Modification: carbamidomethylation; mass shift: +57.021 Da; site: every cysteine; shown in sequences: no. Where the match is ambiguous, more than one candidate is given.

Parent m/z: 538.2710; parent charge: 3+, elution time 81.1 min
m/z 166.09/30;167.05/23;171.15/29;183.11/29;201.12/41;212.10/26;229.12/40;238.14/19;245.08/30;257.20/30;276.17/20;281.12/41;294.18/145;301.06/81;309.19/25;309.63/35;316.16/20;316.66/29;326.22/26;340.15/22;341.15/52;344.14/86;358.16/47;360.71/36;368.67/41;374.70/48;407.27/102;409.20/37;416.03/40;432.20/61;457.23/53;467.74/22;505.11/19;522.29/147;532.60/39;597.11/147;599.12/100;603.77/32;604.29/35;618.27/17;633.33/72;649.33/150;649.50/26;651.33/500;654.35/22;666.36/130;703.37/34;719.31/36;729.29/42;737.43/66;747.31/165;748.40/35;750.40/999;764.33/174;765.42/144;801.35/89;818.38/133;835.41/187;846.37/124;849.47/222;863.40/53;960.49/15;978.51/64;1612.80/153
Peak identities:
294.18  y2 +FK
407.27  y3 +L
522.29  y4 +D
651.33  y5 +E
750.40  y6 +V
849.47  y7 +V
978.51  y8 +E
257.20  b2 +KK
764.33  b6
863.40  b7 +V
432.20  b7++
603.77  b10++ +VED
276.17  y2-H2O
633.33  y5-H2O
326.22  b3-H3PO4
618.27  b5-NH3
309.63  b5-NH3++
666.36  b6-H3PO4
747.31  b6-NH3
765.42  b7-H3PO4
846.37  b7-NH3
835.41  a7
532.60  precursor-NH3+++
1612.80  precursor
201.12  int(EV-CO)
212.10  int(PN)
229.12  int(EV)
245.08  int(ED)
340.15  int(EDL-H2O)
341.15  int(PNE)
344.14  int(VED)
358.16  int(EDL)
457.23  int(EVVE)
Shortlist:
- KKS(ph)PNEVVEDLFK | 99%
PTMs: phosphorylation on S3 | Chemical formula: C69H114N17O25P | Theoretical neutral mass: 1611.7909 Da | Share of listed intensity explained: 73% | Cleavages seen: 8 of 12 | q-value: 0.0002 | Precursor neutral mass: 1611.791 Da

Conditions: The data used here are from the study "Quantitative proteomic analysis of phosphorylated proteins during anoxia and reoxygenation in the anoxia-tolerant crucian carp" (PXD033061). Material from Carassius carassius was analysed. The study asks how protein phosphorylation in the brain and liver of the anoxia-tolerant crucian carp changes during anoxia and reoxygenation. Fish were kept 5 days in normoxia, 5 days in anoxia, or 5 days in anoxia followed by 1 day of reoxygenation, and phosphopeptides were quantified label-free. This deposit holds only brain runs. The proteins had been digested by trypsin. The measurements were made on Q Exactive.